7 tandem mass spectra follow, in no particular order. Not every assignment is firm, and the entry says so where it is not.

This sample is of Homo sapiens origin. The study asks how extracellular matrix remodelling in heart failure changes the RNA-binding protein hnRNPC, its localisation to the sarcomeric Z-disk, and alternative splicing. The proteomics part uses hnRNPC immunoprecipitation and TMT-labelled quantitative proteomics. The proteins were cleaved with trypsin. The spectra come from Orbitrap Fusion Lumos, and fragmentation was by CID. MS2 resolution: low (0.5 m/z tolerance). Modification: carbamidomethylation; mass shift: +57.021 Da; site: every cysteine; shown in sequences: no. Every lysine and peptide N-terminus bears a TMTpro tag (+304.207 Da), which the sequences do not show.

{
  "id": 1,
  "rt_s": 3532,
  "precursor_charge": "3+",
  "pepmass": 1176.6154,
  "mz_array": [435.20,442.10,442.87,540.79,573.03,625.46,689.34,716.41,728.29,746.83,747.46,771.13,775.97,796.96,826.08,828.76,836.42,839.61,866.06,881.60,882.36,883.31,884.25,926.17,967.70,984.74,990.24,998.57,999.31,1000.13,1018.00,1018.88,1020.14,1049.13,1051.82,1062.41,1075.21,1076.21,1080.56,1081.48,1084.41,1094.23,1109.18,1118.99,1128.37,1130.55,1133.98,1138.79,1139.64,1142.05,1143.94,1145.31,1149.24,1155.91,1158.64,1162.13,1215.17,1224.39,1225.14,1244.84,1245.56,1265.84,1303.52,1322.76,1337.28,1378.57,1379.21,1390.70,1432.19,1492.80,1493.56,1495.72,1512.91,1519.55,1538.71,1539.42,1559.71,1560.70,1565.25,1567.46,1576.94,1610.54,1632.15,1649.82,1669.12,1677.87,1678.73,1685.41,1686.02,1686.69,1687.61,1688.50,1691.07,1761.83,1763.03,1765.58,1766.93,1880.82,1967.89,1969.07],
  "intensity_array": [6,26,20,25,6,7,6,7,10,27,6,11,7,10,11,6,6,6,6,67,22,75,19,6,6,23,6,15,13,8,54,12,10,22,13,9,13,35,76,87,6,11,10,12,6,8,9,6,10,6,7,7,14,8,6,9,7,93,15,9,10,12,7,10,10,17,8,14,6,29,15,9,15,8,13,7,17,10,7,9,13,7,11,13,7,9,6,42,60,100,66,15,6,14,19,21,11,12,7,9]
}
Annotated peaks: y2++ at 442.10, y3 at 998.57, y5 at 1244.84, y7 at 1559.71, y9 at 1761.83, y9++ at 881.60, y12++ at 1018.00, y13++ at 1075.21, y16++ at 1224.39, b8 at 1080.56, b8++ at 540.79, b11++ at 689.34, b12++ at 746.83, b14++ at 826.08, b15 at 1765.58, b17 at 1967.89, b17++ at 984.74, b18++ at 1049.13, b19++ at 1142.05, b22++ at 1322.76, b23++ at 1538.71, y16-H2O++ at 1215.17, b8-H2O at 1062.41, y2 or b15++ at 883.31, y7 iso1 at 1560.70, y9 iso1 at 1763.03, b17 iso1 at 1969.07
Proposed peptide: APARPAPDAPEDTGDSDEWVFDKK at M+1
Certainty: near certain, 99%
Lower-ranked matches: nothing close
Mods: only the fixed ones
Formula: C138[13C]21H243N33[15N]6O50
Calculated mass: 3525.8198 Da
Protein: Myosin-binding protein C, cardiac-type (MYBPC3, Q14896)

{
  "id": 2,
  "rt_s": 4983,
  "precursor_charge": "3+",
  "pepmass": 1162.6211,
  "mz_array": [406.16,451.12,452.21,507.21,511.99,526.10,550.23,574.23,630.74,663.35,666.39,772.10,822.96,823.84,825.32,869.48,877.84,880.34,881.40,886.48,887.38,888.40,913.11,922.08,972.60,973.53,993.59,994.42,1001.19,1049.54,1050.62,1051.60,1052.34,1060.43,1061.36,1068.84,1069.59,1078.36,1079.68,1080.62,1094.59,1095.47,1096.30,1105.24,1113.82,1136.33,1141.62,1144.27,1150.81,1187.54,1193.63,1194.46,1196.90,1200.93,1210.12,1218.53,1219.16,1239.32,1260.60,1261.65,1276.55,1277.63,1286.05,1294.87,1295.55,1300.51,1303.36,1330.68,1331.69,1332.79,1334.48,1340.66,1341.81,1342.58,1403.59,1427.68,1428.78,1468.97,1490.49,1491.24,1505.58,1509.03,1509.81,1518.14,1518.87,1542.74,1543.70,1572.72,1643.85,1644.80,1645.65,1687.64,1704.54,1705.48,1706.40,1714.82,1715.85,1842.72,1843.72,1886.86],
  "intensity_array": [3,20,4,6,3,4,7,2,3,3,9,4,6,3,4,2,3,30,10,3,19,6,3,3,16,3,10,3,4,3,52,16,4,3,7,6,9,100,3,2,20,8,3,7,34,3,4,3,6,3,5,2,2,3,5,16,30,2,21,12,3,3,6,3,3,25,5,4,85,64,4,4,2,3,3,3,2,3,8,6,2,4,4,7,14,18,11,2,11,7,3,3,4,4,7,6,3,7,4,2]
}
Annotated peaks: y1 at 451.12, y2 at 550.23, y3 at 663.35, y5 at 880.34, y6 at 993.59, y7 at 1094.59, y8 at 1193.63, y9 at 1340.66, y10 at 1427.68, y11 at 1542.74, y16++ at 1001.19, y18++ at 1078.36, y19++ at 1113.82, y21++ at 1218.53, y22++ at 1300.51, y26++ at 1490.49, b1 at 406.16, b2 at 507.21, b6 at 887.38, b7 at 1050.62, b9 at 1260.60, b10 at 1331.69, b10++ at 666.39, b13 at 1572.72, b15 at 1714.82, b17++ at 972.60, b6-H2O at 869.48, y12 or b14 at 1643.85, y1 iso1 at 452.21, y5 iso1 at 881.40, b6 iso1 at 888.40, y6 iso1 at 994.42, b7 iso1 at 1051.60, y7 iso1 at 1095.47, y8 iso1 at 1194.46, b9 iso1 at 1261.65, b10 iso1 at 1332.79, y9 iso1 at 1341.81, y11 iso1 at 1543.70, b15 iso1 at 1715.85
Proposed peptide: TTPPSVYPLAPGSAAQTN(deam)SM(ox)VTLGCLVK
Certainty: very likely, 95%
Lower-ranked matches: nothing close
Mods: deamidation on N18 and oxidation on M20
Formula: C141[13C]14H255N33[15N]4O48S2
Calculated mass: 3484.8443 Da
Precursor error: -0.8 ppm

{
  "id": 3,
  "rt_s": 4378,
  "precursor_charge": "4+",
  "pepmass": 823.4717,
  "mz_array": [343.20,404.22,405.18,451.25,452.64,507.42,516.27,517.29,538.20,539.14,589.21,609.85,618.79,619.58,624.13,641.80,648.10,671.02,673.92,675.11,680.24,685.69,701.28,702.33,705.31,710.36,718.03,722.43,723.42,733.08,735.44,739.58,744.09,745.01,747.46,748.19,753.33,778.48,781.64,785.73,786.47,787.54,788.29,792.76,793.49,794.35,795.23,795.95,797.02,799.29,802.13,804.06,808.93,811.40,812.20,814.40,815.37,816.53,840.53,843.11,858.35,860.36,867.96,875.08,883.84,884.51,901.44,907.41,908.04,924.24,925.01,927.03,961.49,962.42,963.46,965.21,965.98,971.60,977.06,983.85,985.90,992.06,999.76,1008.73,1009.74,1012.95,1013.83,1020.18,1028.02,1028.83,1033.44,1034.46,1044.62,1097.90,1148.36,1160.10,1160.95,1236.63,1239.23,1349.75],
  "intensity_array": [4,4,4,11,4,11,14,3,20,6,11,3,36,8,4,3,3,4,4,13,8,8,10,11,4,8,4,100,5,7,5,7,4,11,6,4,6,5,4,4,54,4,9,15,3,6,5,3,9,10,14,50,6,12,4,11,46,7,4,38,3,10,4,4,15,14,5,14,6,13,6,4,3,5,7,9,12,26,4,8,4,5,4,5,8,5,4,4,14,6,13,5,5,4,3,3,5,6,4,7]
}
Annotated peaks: y3 at 343.20, y11++ at 722.43, y12++ at 786.47, y13++ at 843.11, y14++ at 907.41, y15++ at 971.60, y16++ at 1028.02, b1 at 404.22, b3 at 589.21, b5 at 815.37, b7 at 1009.74, b9 at 1236.63, b9++ at 618.79, b10 at 1349.75, b12++ at 804.06, b13++ at 860.36, a6 at 884.51, b5 iso1 at 816.53
Proposed peptide: VNAPEPPQVLQELQPVTVQSGKPAR
Certainty: near certain, 99%
Lower-ranked matches: nothing close
Mods: only the fixed ones
Formula: C134[13C]14H246N36[15N]4O43
Calculated mass: 3289.8644 Da
Precursor error: -2.0 ppm
Protein: Titin (TTN, Q8WZ42)

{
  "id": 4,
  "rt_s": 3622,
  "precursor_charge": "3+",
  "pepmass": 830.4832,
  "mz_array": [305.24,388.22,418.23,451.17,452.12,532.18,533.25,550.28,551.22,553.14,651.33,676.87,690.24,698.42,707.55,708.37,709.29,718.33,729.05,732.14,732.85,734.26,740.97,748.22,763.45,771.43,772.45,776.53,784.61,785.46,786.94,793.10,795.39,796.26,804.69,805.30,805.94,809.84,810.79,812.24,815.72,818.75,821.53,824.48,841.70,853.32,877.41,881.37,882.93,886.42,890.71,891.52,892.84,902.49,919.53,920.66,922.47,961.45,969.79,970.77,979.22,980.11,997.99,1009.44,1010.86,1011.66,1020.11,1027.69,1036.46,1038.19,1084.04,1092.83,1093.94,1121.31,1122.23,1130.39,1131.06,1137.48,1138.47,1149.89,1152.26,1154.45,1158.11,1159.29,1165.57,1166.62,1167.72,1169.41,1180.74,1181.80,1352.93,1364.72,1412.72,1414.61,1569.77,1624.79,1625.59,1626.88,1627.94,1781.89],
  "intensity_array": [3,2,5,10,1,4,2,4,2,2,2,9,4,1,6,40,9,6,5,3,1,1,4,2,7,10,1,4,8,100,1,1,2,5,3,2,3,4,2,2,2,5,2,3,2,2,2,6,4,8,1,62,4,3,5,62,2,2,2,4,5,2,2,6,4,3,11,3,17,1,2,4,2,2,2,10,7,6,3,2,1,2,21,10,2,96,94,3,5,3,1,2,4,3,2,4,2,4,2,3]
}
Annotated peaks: y1 at 451.17, y2 at 550.28, y4 at 708.37, y7++ at 676.87, y8++ at 740.97, y10++ at 886.42, y12++ at 1036.46, b1 at 418.23, b2 at 532.18, b3 at 718.33, b4 at 881.37, b5 at 1009.44, b6 at 1137.48, b7 at 1569.77, b7++ at 785.46, b9 at 1781.89, b9++ at 891.52, b12++ at 1020.11, y1 iso1 at 452.12, b2 iso1 at 533.25, y4 iso1 at 709.29, b6 iso1 at 1138.47
Proposed peptide: LNWYQQKPDGTVK
Certainty: near certain, 99%
Lower-ranked matches: nothing close
Mods: only the fixed ones
Formula: C96[13C]21H184N22[15N]6O30
Calculated mass: 2488.4260 Da
Precursor error: +0.7 ppm

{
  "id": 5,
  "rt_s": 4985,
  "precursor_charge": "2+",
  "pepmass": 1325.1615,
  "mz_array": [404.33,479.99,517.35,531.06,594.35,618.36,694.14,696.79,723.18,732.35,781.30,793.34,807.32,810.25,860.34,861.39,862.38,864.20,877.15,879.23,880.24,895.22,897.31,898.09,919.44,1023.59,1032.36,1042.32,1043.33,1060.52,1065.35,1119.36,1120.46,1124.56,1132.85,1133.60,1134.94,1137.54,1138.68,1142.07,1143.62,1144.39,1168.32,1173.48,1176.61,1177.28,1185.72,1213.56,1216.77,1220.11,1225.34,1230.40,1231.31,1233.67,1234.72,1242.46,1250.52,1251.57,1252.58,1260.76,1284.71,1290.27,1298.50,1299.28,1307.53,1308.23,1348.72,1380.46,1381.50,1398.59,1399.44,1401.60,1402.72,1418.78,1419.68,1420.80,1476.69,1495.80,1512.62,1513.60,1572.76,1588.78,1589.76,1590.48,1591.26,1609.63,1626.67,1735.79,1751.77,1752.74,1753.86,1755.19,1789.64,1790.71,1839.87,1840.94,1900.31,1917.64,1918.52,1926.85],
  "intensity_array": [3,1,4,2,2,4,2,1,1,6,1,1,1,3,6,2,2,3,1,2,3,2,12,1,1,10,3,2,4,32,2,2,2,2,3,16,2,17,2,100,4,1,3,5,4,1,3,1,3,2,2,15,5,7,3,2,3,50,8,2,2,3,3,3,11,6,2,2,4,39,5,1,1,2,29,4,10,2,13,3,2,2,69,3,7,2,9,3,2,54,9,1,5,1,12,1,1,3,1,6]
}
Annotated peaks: y5 at 594.35, y7 at 810.25, y8 at 897.31, y9 at 1060.52, y10 at 1173.48, y11 at 1230.40, y13 at 1398.59, y14 at 1512.62, y15 at 1626.67, y16 at 1789.64, y17 at 1917.64, b1 at 404.33, b2 at 517.35, b3 at 618.36, b4 at 732.35, b5 at 860.34, b6 at 1023.59, b7 at 1137.54, b8 at 1251.57, b9 at 1348.72, b10 at 1419.68, b11 at 1476.69, b12 at 1589.76, b13 at 1752.74, b14 at 1839.87, b15 at 1926.85, y8-NH3 at 880.24, y9-NH3 at 1043.33, y13-NH3 at 1381.50, b8-H2O at 1233.67, b12-NH3 at 1572.76, b13-NH3 at 1735.79, b5 iso1 at 861.39, b7 iso1 at 1138.68, y11 iso1 at 1231.31, b8-H2O iso1 at 1234.72, b8 iso1 at 1252.58, y13 iso1 at 1399.44, b10 iso1 at 1420.80, y14 iso1 at 1513.60, b13 iso1 at 1753.86, y16 iso1 at 1790.71, b14 iso1 at 1840.94, y17 iso1 at 1918.52
Proposed peptide: VITNQYNNPAGLYSSENISNF
Certainty: near certain, 99%
Lower-ranked matches: nothing close
Mods: only the fixed ones
Formula: C111[13C]7H178N28[15N]2O39
Calculated mass: 2648.3043 Da
Precursor error: +1.6 ppm
Protein: PDZ and LIM domain protein 1 (PDLIM1, O00151)

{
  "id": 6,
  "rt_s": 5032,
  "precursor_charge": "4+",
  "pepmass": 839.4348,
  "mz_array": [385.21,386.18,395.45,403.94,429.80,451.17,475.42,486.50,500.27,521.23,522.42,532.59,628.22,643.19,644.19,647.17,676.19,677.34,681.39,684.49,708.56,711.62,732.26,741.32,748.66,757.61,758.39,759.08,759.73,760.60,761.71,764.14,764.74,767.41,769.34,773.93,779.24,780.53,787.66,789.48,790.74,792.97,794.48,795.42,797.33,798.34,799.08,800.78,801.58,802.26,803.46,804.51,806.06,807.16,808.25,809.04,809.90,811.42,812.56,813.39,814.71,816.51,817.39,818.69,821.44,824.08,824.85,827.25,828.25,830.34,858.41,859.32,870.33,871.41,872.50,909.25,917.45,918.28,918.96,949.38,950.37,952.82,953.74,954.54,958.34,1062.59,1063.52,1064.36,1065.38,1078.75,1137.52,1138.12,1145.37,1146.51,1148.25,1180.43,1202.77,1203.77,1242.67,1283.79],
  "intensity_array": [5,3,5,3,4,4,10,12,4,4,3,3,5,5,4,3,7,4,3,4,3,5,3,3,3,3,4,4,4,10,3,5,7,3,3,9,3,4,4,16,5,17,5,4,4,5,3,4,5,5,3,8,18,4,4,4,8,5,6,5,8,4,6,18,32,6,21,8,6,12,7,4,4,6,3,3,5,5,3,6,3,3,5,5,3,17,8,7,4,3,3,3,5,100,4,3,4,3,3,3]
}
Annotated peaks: y3 at 385.21, y4 at 500.27, y15++ at 824.85, b5 at 789.48, b6++ at 475.42, b7 at 1062.59, b7 iso1 at 1063.52
Proposed peptide: DAQGLCIPCQAGEPGLLVGQINQQDPLR at M+3
Certainty: very likely, 85%
Lower-ranked matches: anything else - long shot, 15%
Mods: only the fixed ones
Formula: C136[13C]7H236N40[15N]2O46S2
Calculated mass: 3350.7036 Da
Protein: Long-chain fatty acid transport protein 1 (SLC27A1, Q6PCB7)

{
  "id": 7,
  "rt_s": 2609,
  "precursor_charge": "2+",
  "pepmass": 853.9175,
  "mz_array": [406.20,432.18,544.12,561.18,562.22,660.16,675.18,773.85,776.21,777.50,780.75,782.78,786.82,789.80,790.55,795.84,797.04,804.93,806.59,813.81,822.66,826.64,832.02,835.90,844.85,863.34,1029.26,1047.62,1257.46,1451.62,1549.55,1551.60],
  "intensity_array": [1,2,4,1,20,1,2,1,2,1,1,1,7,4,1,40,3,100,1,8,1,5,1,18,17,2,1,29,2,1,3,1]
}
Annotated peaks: y4 at 432.18, y8 at 776.21, y11 at 1047.62, b3-H3PO4 at 562.22, precursor-H3PO4++ at 804.93, precursor-H2O++ at 844.85
Proposed peptide: TSS(ph)PSSTGSVSLGR
Certainty: likely, 75%
Lower-ranked matches: TS(ph)SPSSTGSVSLGR - long shot, 10%; anything else - long shot, 15%
Positional isomers that this scan does not fully resolve.
Protein: Actin-binding LIM protein 2 (ABLIM2, Q6H8Q1)